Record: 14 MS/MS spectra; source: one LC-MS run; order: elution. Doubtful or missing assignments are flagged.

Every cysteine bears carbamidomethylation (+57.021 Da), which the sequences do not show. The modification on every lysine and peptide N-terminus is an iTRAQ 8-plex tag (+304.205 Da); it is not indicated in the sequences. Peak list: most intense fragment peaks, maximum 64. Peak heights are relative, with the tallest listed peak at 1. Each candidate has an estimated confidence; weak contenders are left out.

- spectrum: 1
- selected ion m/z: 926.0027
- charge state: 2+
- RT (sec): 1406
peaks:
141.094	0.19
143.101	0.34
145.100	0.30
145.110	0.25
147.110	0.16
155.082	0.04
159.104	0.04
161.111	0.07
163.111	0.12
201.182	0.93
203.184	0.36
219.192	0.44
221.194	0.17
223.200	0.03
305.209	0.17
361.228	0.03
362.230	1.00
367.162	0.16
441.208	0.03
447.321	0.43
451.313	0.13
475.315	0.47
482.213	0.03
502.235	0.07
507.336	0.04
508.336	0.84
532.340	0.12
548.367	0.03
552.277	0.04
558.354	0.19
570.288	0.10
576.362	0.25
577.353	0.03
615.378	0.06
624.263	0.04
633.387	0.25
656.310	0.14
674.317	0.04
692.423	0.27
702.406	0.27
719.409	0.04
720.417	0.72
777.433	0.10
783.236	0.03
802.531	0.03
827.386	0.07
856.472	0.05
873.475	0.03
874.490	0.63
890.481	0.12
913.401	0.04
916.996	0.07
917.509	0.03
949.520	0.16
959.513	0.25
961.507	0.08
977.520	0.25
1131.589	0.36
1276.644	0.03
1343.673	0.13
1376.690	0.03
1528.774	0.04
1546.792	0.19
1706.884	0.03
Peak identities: 451.313 is y1 +K | 508.336 is y2 +G | 777.433 is y5 +GPD | 874.490 is y6 +P | 961.507 is y7 +S | 1376.690 is y12 | 362.230 is b1 +G | 475.315 is b2 +L | 576.362 is b3 +T | 633.387 is b4 +G | 720.417 is b5 +S | 890.481 is b7 +P(ox)G | 977.520 is b8 +S | 1131.589 is b10 +PG | 1343.673 is b12 +PD | 856.472 is y6-H2O | 558.354 is b3-H2O | 615.378 is b4-H2O | 702.406 is b5-H2O | 959.513 is b8-H2O | 447.321 is a2 | 548.367 is a3 | 692.423 is a5 | 949.520 is a8 | 916.996 is parent-H2O²⁺ | 155.082 is int PG | 305.209 is tag ion
Proposed peptide: GLTGSP(ox)GSPGPDGK [70%]
Precursor neutral mass: 1849.991 Da

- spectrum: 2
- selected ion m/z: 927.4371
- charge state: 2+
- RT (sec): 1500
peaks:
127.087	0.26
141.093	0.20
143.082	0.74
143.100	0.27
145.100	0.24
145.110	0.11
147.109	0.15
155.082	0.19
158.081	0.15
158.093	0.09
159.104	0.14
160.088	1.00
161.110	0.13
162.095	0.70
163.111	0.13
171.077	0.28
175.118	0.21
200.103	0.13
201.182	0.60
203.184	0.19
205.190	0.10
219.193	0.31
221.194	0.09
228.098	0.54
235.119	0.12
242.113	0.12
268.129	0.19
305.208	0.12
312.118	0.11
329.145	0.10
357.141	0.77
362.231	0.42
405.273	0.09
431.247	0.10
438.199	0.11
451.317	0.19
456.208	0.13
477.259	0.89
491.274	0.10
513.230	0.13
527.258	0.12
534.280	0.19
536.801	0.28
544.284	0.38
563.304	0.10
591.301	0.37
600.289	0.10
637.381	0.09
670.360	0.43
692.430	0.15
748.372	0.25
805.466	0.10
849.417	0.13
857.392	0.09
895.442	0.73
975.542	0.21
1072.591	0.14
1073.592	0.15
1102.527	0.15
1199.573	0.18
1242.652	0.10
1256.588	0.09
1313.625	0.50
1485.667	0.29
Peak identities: 175.118 is y1 +R | 544.284 is y6 | 748.372 is y8 +GF | 849.417 is y9 +T | 362.231 is b1 +G | 477.259 is b2 +D | 534.280 is b3 +G | 591.301 is b4 +G | 158.093 is y1-NH3 | 527.258 is y6-NH3 | 1102.527 is y12-CH4SO | 1199.573 is y13-CH4SO | 1256.588 is y14-CH4SO | 1313.625 is y15-CH4SO | 563.304 is a4 | 895.442 is parent-CH4SO²⁺
Proposed peptide: GDGGPP(ox)GM(ox)TGFP(ox)GAAGR [40%]; or GDGGP(ox)P(ox)GMTGFP(ox)GAAGR [30%]
The peaks do not settle the modification site.
Precursor neutral mass: 1852.860 Da

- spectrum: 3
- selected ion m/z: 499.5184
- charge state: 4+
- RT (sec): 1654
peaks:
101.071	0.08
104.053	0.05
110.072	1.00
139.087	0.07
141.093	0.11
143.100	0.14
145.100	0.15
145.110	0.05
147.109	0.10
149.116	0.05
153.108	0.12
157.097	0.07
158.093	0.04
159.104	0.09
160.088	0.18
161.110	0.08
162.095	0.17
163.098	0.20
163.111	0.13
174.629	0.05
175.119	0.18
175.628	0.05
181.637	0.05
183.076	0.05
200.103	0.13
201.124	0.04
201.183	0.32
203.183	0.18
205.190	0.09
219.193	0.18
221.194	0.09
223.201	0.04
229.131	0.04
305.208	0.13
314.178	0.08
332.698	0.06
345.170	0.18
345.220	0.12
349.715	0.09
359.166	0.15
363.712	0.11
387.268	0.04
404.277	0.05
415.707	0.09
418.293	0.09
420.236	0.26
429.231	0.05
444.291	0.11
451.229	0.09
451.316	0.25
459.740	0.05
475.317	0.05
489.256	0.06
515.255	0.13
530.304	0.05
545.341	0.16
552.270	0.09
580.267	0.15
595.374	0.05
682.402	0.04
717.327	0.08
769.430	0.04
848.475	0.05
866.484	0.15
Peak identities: 175.119 is y1 +R | 345.220 is y3 +VA | 444.291 is y4 +V | 545.341 is y5 +T | 682.402 is y6 +H | 769.430 is y7 +S | 866.484 is y8 +P | 420.236 is b1 +D | 580.267 is b2 +C | 717.327 is b3 +H | 359.166 is b3²⁺ | 415.707 is b4²⁺ +L | 451.229 is b5²⁺ +A | 515.255 is b6²⁺ +Q | 158.093 is y1-NH3 | 229.131 is y2-NH3 | 332.698 is y6-H2O²⁺ | 848.475 is y8-H2O | 552.270 is a2 | 200.103 is int AQ | 201.124 is int TV | 101.071 is imm Q | 110.072 is imm H
Proposed peptide: DCHLAQVPSHTVVAR with an M+1 precursor [99%]
Modified residues: only the fixed ones | Taxon: Homo sapiens | Precursor neutral mass: 1994.044 Da (M+1 peak) | Residues whose order the peaks leave open: V13-A14

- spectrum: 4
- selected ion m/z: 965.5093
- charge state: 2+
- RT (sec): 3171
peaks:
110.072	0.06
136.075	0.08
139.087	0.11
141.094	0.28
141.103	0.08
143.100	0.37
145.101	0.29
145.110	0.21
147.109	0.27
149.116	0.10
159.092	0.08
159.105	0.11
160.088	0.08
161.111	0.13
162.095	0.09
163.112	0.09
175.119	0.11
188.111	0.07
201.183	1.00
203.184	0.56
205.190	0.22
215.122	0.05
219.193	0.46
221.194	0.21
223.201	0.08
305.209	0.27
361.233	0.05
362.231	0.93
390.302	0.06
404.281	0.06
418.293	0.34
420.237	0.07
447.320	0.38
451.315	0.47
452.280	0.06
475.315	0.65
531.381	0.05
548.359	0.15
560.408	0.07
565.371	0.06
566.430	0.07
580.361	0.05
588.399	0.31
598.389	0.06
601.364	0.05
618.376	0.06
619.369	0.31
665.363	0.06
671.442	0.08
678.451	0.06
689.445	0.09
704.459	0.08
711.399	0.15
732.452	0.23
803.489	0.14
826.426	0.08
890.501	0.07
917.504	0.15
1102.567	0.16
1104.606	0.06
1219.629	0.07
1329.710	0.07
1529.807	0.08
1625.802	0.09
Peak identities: 451.315 is y1 +K | 580.361 is y2 +E | 711.399 is y3 +M | 826.426 is y4 +D | 362.231 is b1 +G | 475.315 is b2 +I | 588.399 is b3 +I | 689.445 is b4 +T | 803.489 is b5 +N | 1104.606 is b7 +WD | 1219.629 is b8 +D | 671.442 is b4-H2O | 447.320 is a2 | 560.408 is a3 | 159.092 is imm W | 305.209 is tag ion
Proposed peptide: GIITNWDDMEK [99%]
Modified residues: only the fixed ones | Mass error: -4.5 ppm | Precursor neutral mass: 1929.004 Da | Residues whose order the peaks leave open: W6-D7

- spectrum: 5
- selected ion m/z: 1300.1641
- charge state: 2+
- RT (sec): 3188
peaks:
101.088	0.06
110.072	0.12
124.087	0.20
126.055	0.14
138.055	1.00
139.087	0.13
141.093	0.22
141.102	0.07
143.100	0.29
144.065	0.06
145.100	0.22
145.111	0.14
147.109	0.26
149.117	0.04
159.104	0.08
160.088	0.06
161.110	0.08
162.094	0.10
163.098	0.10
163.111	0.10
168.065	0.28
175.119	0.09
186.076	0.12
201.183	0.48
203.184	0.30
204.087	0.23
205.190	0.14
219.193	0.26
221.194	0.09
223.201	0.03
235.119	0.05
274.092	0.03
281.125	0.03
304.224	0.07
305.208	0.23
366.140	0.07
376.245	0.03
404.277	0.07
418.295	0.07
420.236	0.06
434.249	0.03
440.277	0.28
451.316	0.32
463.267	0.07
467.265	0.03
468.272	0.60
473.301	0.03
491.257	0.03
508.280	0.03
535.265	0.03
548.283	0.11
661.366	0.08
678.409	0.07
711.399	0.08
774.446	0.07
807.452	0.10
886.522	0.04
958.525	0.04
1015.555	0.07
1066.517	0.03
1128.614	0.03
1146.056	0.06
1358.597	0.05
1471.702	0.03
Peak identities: 451.316 is y1 +K | 711.399 is y3 +ME | 1358.597 is y8 | 1471.702 is y9 +I | 1066.517 is y15²⁺ | 468.272 is b1 +Y | 678.409 is b3 +PI | 958.525 is b5 +E(me)H | 1015.555 is b6 +G | 1128.614 is b7 +I | 440.277 is a1 | 491.257 is int PIE(me)H | 548.283 is int PIE(me)HG | 661.366 is int PIE(me)HGI | 110.072 is imm H | 305.208 is tag ion
Proposed peptide: YPIE(me)HGIITNW(ox)DDMEK [20%]; or YPIE(me)HGIITNWDDM(ox)EK [5%]
The peaks do not settle the modification site.
Precursor neutral mass: 2598.314 Da

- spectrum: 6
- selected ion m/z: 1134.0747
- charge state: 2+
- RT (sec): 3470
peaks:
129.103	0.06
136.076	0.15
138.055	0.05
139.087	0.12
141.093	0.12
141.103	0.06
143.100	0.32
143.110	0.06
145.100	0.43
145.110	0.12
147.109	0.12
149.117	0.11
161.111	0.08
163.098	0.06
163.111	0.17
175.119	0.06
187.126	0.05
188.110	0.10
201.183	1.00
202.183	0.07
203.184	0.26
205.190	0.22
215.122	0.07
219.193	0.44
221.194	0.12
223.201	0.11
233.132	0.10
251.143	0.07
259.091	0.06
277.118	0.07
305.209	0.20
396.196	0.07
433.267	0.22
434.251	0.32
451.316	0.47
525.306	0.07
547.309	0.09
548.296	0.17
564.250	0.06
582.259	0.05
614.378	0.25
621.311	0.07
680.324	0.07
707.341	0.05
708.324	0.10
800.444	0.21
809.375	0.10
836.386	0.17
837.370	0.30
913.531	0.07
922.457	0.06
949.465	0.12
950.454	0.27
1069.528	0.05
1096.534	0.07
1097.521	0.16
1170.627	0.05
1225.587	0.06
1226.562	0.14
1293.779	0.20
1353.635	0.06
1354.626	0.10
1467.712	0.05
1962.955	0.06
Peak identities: 451.316 is y1 +K | 614.378 is y2 +Y | 800.444 is y4 +GE | 913.531 is y5 +L | 1170.627 is y7 +EQ | 433.267 is b1 +Q | 548.296 is b2 +N(deam) | 708.324 is b3 +C | 837.370 is b4 +E | 950.454 is b5 +L | 1097.521 is b6 +F | 1226.562 is b7 +E | 1354.626 is b8 +Q | 1467.712 is b9 +L | 809.375 is a4 | 922.457 is a5 | 1069.528 is a6 | 136.076 is imm Y | 305.209 is tag ion
Proposed peptide: QN(deam)CELFEQLGEYK [55%]; or Q(deam)NCELFEQLGEYK [40%]
The peaks do not settle the modification site.
Taxon: Homo sapiens | Precursor neutral mass: 2266.135 Da

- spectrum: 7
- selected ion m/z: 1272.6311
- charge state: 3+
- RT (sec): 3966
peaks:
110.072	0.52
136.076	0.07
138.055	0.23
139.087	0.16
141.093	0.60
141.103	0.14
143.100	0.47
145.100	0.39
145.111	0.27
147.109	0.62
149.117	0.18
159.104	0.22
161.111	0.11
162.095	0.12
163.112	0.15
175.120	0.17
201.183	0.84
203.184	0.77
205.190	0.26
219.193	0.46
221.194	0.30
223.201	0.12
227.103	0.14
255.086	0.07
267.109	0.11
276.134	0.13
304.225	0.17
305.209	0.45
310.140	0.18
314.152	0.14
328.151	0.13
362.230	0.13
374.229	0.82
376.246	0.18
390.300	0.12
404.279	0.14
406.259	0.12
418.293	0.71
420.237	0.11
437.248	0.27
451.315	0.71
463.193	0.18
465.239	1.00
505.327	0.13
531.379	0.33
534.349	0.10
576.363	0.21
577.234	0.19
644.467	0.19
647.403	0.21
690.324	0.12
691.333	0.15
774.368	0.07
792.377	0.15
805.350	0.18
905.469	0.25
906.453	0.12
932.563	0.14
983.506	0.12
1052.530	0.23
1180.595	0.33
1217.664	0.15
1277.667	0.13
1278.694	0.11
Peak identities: 451.315 is y1 +K | 465.239 is b1 +C | 691.333 is b3 +PE | 792.377 is b4 +T | 905.469 is b5 +L | 1052.530 is b6 +F | 1180.595 is b7 +Q | 1277.667 is b8 +P | 534.349 is y2-CH4SO | 774.368 is b4-H2O | 437.248 is a1 | 110.072 is imm H | 136.076 is imm Y | 305.209 is tag ion
Proposed peptide: CPETLFQPSFIGMESAGIHETTYNSIM(ox)K with an M+3 precursor [85%]
Modified residues: oxidation on M27 | Precursor neutral mass: 3814.871 Da (M+3 peak) | Residues whose order the peaks leave open: P2-E3, S9-M27

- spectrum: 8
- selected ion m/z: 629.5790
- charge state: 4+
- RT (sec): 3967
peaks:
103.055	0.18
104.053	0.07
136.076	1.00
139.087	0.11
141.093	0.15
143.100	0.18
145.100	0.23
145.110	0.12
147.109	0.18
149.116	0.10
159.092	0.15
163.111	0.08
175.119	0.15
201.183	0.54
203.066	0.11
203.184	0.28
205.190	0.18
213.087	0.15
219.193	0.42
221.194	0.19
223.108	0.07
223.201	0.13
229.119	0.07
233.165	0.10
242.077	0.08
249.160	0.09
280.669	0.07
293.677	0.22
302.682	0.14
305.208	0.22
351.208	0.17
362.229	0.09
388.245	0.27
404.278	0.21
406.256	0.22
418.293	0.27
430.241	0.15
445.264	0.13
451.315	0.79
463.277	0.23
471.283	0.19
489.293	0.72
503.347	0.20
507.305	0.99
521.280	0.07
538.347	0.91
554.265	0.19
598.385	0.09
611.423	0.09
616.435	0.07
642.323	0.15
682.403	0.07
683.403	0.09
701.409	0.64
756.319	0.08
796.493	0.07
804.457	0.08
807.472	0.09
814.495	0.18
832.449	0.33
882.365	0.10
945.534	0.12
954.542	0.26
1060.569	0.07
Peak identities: 451.315 is y1 +K | 538.347 is y2 +S | 351.208 is y3²⁺ +Y | 814.495 is y4 +L | 406.256 is b1 +T | 507.305 is b2 +T | 701.409 is b4 +PP | 832.449 is b5 +M | 945.534 is b6 +L | 1060.569 is b7 +D | 489.293 is b2-H2O | 683.403 is b4-H2O | 804.457 is a5 | 203.066 is int DS | 229.119 is int LD | 554.265 is int PPMLD | 104.053 is imm M | 136.076 is imm Y | 305.208 is tag ion
Proposed peptide: TTPPMLDSDGSFFLYSK with an M+1 precursor [99%]
Modified residues: only the fixed ones | Precursor neutral mass: 2514.287 Da (M+1 peak) | Residues whose order the peaks leave open: S8-F13

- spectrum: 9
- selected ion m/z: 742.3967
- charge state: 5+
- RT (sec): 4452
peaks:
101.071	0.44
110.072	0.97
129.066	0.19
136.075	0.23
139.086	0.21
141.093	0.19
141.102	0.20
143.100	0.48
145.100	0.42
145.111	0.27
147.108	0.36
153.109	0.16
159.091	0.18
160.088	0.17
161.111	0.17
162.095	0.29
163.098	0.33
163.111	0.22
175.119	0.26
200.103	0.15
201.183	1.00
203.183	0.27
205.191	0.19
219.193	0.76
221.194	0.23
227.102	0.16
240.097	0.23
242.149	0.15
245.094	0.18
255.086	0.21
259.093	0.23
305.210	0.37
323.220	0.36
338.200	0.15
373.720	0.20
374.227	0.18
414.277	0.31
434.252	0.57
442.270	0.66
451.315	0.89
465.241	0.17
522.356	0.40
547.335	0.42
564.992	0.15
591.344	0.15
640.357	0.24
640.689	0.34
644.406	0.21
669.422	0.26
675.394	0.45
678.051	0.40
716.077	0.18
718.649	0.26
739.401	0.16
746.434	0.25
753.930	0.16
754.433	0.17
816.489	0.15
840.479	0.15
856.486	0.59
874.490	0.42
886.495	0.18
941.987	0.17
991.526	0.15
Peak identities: 175.119 is y1 +R | 644.406 is y6 | 856.486 is y8 +PD | 753.930 is y11²⁺ +MSK | 434.252 is b1 +E | 547.335 is b2 +L | 675.394 is b3 +Q | 746.434 is b4 +A | 874.490 is b5 +Q | 101.071 is imm Q | 305.210 is tag ion | 754.433 is y11²⁺+i
Proposed peptide: ELQAQLQEQQVQVEMDMSKPDLTAALR [90%]
Modified residues: only the fixed ones | Mass error: -0.3 ppm | Taxon: Homo sapiens | Precursor neutral mass: 3706.947 Da | Residues whose order the peaks leave open: L6-D16, M17-K19, P20-D21, L22-L26

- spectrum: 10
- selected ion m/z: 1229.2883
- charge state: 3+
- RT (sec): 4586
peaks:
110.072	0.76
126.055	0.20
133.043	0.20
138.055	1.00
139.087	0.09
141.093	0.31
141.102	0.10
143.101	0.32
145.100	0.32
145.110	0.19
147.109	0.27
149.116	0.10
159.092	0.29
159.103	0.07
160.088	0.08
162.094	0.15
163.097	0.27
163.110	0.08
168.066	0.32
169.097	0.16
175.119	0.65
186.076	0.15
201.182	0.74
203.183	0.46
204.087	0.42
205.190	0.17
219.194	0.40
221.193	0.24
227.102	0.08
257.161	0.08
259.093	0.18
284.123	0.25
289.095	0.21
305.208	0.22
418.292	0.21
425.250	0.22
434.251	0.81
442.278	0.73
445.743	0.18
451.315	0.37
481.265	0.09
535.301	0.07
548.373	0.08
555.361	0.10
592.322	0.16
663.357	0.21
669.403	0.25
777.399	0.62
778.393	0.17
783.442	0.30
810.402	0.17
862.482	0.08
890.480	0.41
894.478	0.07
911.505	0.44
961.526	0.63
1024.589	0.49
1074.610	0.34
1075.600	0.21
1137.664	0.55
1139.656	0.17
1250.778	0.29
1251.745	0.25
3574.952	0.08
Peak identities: 175.119 is y1 +R | 442.278 is y4 +PAV | 555.361 is y5 +L | 669.403 is y6 +N | 783.442 is y7 +N | 911.505 is y8 +Q | 1024.589 is y9 +L | 1137.664 is y10 +L | 1250.778 is y11 +L | 434.251 is b1 +E | 535.301 is b2 +T | 592.322 is b3 +G | 663.357 is b4 +A | 777.399 is b5 +N | 890.480 is b6 +L | 961.526 is b7 +A | 1074.610 is b8 +I | 257.161 is y2-NH3 | 425.250 is y4-NH3 | 894.478 is y8-NH3 | 141.102 is int PA-CO | 169.097 is int PA | 289.095 is int CQ | 110.072 is imm H | 133.043 is imm C(cam) | 159.092 is imm W
Proposed peptide: ETGANLAICQWGFDDEANHLLLQNNLPAVR with an M+2 precursor [90%]; or ETGANLAICQWGFDDEAN(deam)HLLLQNNLPAVR with an M+1 precursor [5%]
The extra dalton could be deamidation or an isotope peak.
Modified residues: only the fixed ones | Taxon: Homo sapiens | Precursor neutral mass: 3684.843 Da (M+2 peak) | Residues whose order the peaks leave open: C9-H19, P27-V29

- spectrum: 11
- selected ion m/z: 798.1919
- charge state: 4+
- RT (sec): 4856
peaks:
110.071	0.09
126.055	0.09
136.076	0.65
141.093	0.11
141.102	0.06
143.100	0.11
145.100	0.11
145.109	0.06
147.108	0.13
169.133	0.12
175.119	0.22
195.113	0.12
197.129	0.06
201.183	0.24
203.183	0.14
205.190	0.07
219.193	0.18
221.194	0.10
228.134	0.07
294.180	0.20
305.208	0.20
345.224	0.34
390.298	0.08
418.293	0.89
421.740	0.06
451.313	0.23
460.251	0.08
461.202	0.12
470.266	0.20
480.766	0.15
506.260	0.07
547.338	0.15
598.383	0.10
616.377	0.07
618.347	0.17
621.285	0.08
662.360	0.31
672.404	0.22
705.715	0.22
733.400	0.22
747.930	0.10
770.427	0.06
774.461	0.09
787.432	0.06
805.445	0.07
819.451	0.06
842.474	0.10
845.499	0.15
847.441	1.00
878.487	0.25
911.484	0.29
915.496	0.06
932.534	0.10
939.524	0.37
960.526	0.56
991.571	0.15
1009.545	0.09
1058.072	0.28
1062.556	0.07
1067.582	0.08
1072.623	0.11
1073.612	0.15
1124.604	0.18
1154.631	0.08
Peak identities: 175.119 is y1 +R | 345.224 is y3 +AV | 460.251 is y4 +D | 672.404 is y6 +LV | 787.432 is y7 +D | 915.496 is y8 +Q | 1062.556 is y9 +F | 747.930 is y10²⁺ +K | 805.445 is y11²⁺ +D | 911.484 is y13²⁺ +PD | 1009.545 is y15²⁺ +PV | 1058.072 is y16²⁺ +P | 705.715 is y16³⁺ | 418.293 is b1 +I | 547.338 is b2 +E | 662.360 is b3 +D | 733.400 is b4 +A | 847.441 is b5 +N | 960.526 is b6 +L | 1073.612 is b7 +I | 390.298 is a1 | 819.451 is a5 | 932.534 is a6 | 169.133 is int PV-CO | 195.113 is int PP | 197.129 is int PV | 228.134 is int NL | 294.180 is int PPV | 506.260 is int PPVPD | 621.285 is int PPVPDD
Proposed peptide: IEDANLIPPVPDDKFQDLVDAVR with an M+2 precursor [99%]
Modified residues: only the fixed ones | Taxon: Homo sapiens | Precursor neutral mass: 3188.738 Da (M+2 peak) | Residues whose order the peaks leave open: P9-V10, P11-D12, L18-V19, A21-V22

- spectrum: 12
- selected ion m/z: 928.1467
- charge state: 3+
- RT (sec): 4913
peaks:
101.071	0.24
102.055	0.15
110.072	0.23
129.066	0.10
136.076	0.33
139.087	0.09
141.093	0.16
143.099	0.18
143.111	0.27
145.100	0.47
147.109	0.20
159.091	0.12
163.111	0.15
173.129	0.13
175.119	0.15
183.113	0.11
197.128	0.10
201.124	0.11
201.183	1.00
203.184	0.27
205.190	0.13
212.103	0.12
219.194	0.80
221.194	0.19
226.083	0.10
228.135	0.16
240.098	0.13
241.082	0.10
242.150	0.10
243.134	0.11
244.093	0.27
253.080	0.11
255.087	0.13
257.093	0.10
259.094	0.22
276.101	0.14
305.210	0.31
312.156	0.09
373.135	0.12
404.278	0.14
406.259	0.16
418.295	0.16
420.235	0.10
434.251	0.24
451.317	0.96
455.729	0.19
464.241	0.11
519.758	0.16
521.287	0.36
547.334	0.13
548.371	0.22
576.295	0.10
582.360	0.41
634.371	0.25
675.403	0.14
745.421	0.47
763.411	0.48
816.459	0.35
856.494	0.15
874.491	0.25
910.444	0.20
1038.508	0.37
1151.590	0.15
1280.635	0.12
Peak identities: 451.317 is y1 +K | 582.360 is y2 +M | 745.421 is y3 +Y | 816.459 is y4 +A | 406.259 is b1 +T | 521.287 is b2 +D | 634.371 is b3 +L | 763.411 is b4 +E | 910.444 is b5 +M(ox) | 1038.508 is b6 +Q | 1151.590 is b7 +I | 1280.635 is b8 +E | 373.135 is int NEE | 101.071 is imm Q | 102.055 is imm E | 136.076 is imm Y | 305.210 is tag ion
Proposed peptide: TDLEM(ox)QIESLNEELAYMK with an M+1 precursor [95%]
Modified residues: oxidation on M5 | Precursor neutral mass: 2781.418 Da (M+1 peak) | Residues whose order the peaks leave open: S9-L14

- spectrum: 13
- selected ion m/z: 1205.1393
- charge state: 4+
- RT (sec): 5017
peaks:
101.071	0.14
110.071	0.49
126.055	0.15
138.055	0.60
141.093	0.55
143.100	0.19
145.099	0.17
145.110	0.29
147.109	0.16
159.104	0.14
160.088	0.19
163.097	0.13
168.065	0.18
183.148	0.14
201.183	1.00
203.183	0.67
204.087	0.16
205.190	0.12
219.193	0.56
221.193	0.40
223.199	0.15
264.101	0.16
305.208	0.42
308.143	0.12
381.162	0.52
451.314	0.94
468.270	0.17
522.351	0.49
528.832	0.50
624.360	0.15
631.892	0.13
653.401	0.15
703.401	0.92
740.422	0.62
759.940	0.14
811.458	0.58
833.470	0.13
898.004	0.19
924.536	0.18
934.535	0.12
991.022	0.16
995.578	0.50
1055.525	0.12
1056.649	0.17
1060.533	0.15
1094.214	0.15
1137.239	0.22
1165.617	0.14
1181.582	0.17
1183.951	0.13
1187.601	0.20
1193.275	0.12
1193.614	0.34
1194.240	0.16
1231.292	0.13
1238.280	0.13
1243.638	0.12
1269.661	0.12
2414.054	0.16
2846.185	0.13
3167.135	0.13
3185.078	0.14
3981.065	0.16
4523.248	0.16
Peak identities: 451.314 is y1 +K | 522.351 is y2 +A | 740.422 is y4 +SM | 811.458 is y5 +A | 924.536 is y6 +L | 995.578 is y7 +A | 468.270 is b1 +Y | 624.360 is b3 +GV | 1056.649 is b4 +K | 528.832 is b4²⁺ | 703.401 is b7²⁺ +PHD | 759.940 is b8²⁺ +I | 833.470 is b9²⁺ +F | 898.004 is b10²⁺ +E | 991.022 is b12²⁺ +AN(deam) | 101.071 is imm Q | 110.071 is imm H | 305.208 is tag ion
Proposed peptide: YGVKPHDIFEAN(deam)DLFENTNHTQVQSTLLALASMAK with an M+1 precursor [65%]; or YGVKPHDIFEANDLFENTNHTQVQSTLLALASMAK with an M+2 precursor [10%]; or YGVKPHDIFEANDLFENTN(deam)HTQVQSTLLALASMAK with an M+1 precursor [5%]; or YGVKPHDIFEANDLFEN(deam)TNHTQVQSTLLALASMAK with an M+1 precursor [5%]
The extra dalton could be deamidation or an isotope peak.
Taxon: Homo sapiens | Precursor neutral mass: 4816.528 Da (M+1 peak)

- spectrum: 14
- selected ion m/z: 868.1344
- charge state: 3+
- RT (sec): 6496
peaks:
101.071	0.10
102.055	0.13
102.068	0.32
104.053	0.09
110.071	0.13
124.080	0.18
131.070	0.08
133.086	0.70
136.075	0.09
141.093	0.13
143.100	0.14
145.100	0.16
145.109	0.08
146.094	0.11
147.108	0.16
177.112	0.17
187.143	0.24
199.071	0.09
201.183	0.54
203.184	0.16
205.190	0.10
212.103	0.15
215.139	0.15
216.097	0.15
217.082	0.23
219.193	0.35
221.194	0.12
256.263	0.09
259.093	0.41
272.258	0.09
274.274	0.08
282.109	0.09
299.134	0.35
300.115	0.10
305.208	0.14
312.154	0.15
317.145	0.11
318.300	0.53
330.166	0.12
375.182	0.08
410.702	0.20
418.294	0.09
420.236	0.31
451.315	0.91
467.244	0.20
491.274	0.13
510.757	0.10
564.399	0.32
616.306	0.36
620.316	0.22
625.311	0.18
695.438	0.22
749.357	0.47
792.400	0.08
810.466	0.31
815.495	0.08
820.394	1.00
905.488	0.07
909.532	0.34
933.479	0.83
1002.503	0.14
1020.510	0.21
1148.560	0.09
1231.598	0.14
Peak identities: 451.315 is y1 +K | 564.399 is y2 +I | 695.438 is y3 +M | 810.466 is y4 +D | 909.532 is y5 +V | 420.236 is b1 +D | 491.274 is b2 +A | 620.316 is b3 +E | 749.357 is b4 +E | 820.394 is b5 +A | 933.479 is b6 +I | 1020.510 is b7 +S | 1148.560 is b8 +Q | 1002.503 is b7-H2O | 1231.598 is b9-H2O | 792.400 is a5 | 905.488 is a6 | 299.134 is int SQT-H2O | 312.154 is int TID-H2O | 317.145 is int SQT | 330.166 is int TID | 101.071 is imm Q | 102.055 is imm E | 104.053 is imm M | 305.208 is tag ion
Proposed peptide: DAEEAISQTIDTIVDMIK with an M+2 precursor [99%]
Modified residues: only the fixed ones | Taxon: Homo sapiens | Precursor neutral mass: 2601.381 Da (M+2 peak) | Residues whose order the peaks leave open: T9-I13

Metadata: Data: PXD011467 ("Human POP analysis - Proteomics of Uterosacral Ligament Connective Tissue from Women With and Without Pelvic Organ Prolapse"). This one is from Homo sapiens. Conditions of this sample: material: uterosacral ligament connective tissue. Peptides were produced with trypsin as the protease. Run on Q Exactive.